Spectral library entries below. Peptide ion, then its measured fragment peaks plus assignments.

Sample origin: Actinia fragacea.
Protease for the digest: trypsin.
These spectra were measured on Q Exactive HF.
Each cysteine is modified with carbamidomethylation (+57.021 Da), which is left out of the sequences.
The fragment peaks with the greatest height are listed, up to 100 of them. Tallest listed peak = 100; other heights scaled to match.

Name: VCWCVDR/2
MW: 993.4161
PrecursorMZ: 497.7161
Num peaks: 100
101.071 9
102.055 5
104.053 39
110.071 6
112.087 6 immonium R-NH3
117.102 40
120.081 17
129.066 4
129.102 22
130.086 10
133.043 14 immonium C(cam)
136.075 16
141.102 9
143.118 23
147.112 17
158.092 8 y1-NH3
159.091 18 immonium W
159.112 32
169.096 7
170.060 5
171.112 5
173.128 8
175.118 44 y1
183.112 4
183.149 6
187.107 21
187.144 7
190.064 3
193.097 7
197.128 8
200.139 8
201.032 5
201.069 11
201.123 4
210.243 5
210.255 4
213.086 13
215.139 15
218.059 7
228.133 7
229.064 6
232.111 17 a2
233.148 7
237.123 10
238.117 7
243.079 13
246.090 19
251.102 4
256.129 20
260.106 25 b2
260.196 3
265.117 4
272.105 4
278.152 8
290.145 7 y2
311.140 7
317.127 13
319.121 16
322.186 18
341.107 6
344.126 20
347.117 9
371.173 10
389.213 13 y3
399.169 4
409.193 11
418.218 5
439.174 5 y6-H2O++
447.171 4
448.179 7 y6++
451.228 9
475.167 7
507.146 3 int CWC
524.270 19
549.242 43 y4
580.271 37
580.810 8
603.357 7
620.275 5
621.271 66
629.316 6
636.309 5
637.833 17
652.325 5
679.338 30
701.267 4
718.293 3 y5-NH3
720.341 7
735.322 100 y5
750.375 36
751.396 7
766.457 4
767.339 3
807.370 16
823.436 4
830.390 6
847.395 7
864.417 27
894.403 20
895.340 29
Probability: 99%

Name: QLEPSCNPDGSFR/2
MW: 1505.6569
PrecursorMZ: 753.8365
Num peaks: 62
101.071 7 a1
102.055 11 immonium E
110.071 3
120.081 10 immonium F
129.065 3
129.102 9
130.086 3
133.043 4 immonium C(cam)
136.075 12
147.112 8
157.097 6
159.092 3
167.081 5
175.119 16 y1
196.144 11
197.128 21
211.120 7
211.133 10
214.154 26 a2
218.060 7
224.138 15 b2-H2O
225.122 14 b2-NH3
233.164 6
239.114 4
242.149 23 b2
275.079 4 int CN
303.148 4
306.750 3
317.218 8
327.130 4 int NPD
327.165 4
331.143 7
345.176 4
353.181 13 b3-H2O
354.165 5 b3-NH3
359.137 5
362.201 5
371.191 26 b3
459.164 4 int PSCN
466.240 27 y4
477.248 34
494.204 12
525.263 6
568.741 27 y10++
579.291 6
586.228 4
676.331 3
678.317 29 y6
744.828 25 precursor-H2O++
792.359 11 y7
836.355 7
952.390 12 y8
982.496 4
1023.409 5 b9-H2O
1039.418 11 y9
1061.520 5
1063.501 7
1132.531 6
1136.476 100 y10
1245.623 6
1247.510 5 y11-H2O
1265.511 16 y11
Probability: 99%

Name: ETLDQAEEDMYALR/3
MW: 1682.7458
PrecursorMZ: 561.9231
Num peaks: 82
100.085 8
101.071 14 immonium Q
102.055 48 a1
104.053 46 immonium M
117.860 6
120.081 41
122.842 6
129.102 16
129.176 6
130.086 14
133.061 6
133.086 17
133.428 6
136.075 100 immonium Y
142.959 6
143.117 10
146.063 34
147.112 24
159.091 8
173.092 10 int AE-CO
174.058 43
175.119 43 y1
181.096 8
181.392 7
185.092 17
193.529 6
199.107 14
201.087 7 int AE
201.123 18 int LD-CO
213.086 14 b2-H2O
215.138 8 int TL
221.092 6
229.119 12 int LD
231.097 10 b2
244.092 20 int DQ
245.077 8 int ED
278.116 8
279.133 20
285.131 6
288.202 16 y2
296.125 9
303.785 21
308.160 10
326.170 15 b3-H2O
346.426 8
357.175 12 int LDQ
359.239 70 y3
395.155 10
411.484 8
417.738 44
418.266 15
441.197 23 b4-H2O
448.731 9
457.735 12
482.264 10
489.255 38
520.312 8
522.302 88 y4
523.149 18
549.303 9
565.332 19
569.254 12 b5-H2O
571.287 8
587.262 11 b5
589.305 8
602.339 16
636.368 32
640.289 22 b6-H2O
653.344 40 y5
662.387 10
670.357 8
717.364 14
737.415 29
768.369 31 y6
769.362 10
834.467 41
879.397 12 y7-H2O
897.407 37 y7
1026.455 13 y8
1269.352 7
1450.072 7
1636.993 7
Probability: 99%

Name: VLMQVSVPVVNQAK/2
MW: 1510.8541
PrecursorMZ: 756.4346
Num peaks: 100
101.071 24 immonium Q
104.053 37 immonium M
120.081 12
129.102 27 y1-H2O
130.086 8 y1-NH3
133.043 11
136.076 31
147.112 23 y1
149.074 19
169.133 8
173.128 10
175.118 9
185.164 40 a2
197.127 15
199.144 7
200.139 9 y2-H2O
201.086 11
201.123 9 y2-NH3
211.144 7
213.159 85 b2
217.136 48
218.149 8 y2
243.079 7
244.165 38
245.131 24
246.126 53
260.106 89
268.164 16
274.121 32
296.196 7 int VPV
297.154 7
299.176 9
300.154 11
331.142 10
331.198 7
344.199 10 b3
345.158 78
346.209 12 y3
357.157 8
359.173 27 int MQV
361.226 10
373.189 17 int LMQ
374.173 19
381.248 18
410.236 10 int PVVN
430.247 7
443.223 8 y4-NH3
445.210 19
446.207 8 int MQVS
454.301 20
458.241 13
460.249 41 y4
472.258 31 b4
499.256 8
512.286 11
527.265 9
538.297 7 int PVVNQ
541.331 23
542.290 7 y5-NH3
545.279 7
559.318 31 y5
568.343 9
575.831 12 y11-H2O++
592.305 8
609.332 13 int PVVNQA
640.345 8 b6-H2O
670.373 11
695.724 7
697.386 8
712.342 8
724.847 7
738.412 15 y7-NH3
747.336 9
748.399 13
750.472 8
759.415 21
785.405 11
798.428 7
846.453 9
854.509 27 y8
869.470 27
884.465 13
917.493 9
918.500 9
941.537 100 y9
968.535 50
985.518 30
1000.498 9
1038.545 9
1040.607 60 y10
1056.554 32
1058.487 11
1068.608 9
1138.640 10
1151.630 14 y11-NH3
1168.665 15 y11
1169.647 28
1222.656 9
1240.672 26
1299.703 11 y12
Probability: 99%

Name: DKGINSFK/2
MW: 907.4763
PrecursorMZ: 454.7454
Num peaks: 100
101.071 36
102.055 3
104.053 3
110.071 9
120.081 38 immonium F
127.086 3
129.066 6
129.102 100 y1-H2O
130.050 4
130.086 15 y1-NH3
133.043 2
136.075 12
139.086 2
140.070 2
140.143 2
141.102 4
143.117 3
147.112 24 y1
159.076 3
167.081 6
169.097 3
171.112 2
173.128 3
175.118 6
183.113 2
184.108 15
185.091 9
185.165 4
187.071 2
187.144 4
195.076 5
197.128 28
198.123 3
201.123 3
207.112 2
209.091 20
209.139 2
212.102 20
213.086 45
215.139 2
218.149 3
225.123 17
226.118 22 b2-H2O
227.102 5 b2-NH3
230.113 9
233.165 4
237.134 2
239.113 2
242.149 6
244.128 7 b2
250.119 3
283.140 2 b3-H2O
285.155 2 int GIN
294.180 7 y2
301.150 3 b3
315.202 3
325.187 4
327.167 2
344.192 2
353.181 26
372.187 5 int GINS
381.213 9 y3
386.239 2
387.201 3
388.718 7 y7-NH3++
397.203 3 b4-NH3
397.230 15 y7++
402.224 3
407.188 3
436.222 2
437.198 5
445.739 7 precursor-H2O++
446.233 7 precursor-NH3++
469.286 4
478.227 3 y4-NH3
491.259 3
495.255 14 y4
497.281 6
501.245 4
580.269 2
582.334 2
606.266 3
608.338 7 y5
615.306 2 b6
624.307 2
625.312 5
631.284 3
645.321 2
646.315 2
647.354 2 y6-H2O
648.331 4 y6-NH3
653.369 2
665.360 84 y6
673.421 2
696.349 6
705.350 3
706.339 2
707.329 2
719.347 2
760.345 3
Probability: 99%